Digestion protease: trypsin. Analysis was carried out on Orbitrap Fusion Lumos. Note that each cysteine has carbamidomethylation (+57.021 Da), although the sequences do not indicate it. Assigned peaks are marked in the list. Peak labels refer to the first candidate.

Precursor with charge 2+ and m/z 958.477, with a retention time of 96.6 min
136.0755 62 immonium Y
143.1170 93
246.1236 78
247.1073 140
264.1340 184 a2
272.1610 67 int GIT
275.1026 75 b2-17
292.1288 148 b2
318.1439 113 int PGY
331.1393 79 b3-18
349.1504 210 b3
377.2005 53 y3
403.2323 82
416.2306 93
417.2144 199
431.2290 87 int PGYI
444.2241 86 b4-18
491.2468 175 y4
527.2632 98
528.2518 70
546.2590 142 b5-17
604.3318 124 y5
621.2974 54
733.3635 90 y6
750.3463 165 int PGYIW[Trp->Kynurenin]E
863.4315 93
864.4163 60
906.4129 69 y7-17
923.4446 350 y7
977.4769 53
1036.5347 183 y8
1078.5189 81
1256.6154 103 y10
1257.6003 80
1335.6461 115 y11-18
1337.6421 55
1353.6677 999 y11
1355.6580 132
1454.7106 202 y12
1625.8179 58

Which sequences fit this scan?
QYGITPGYIW[Trp->Kynurenin]EINTEK (confidence 90%)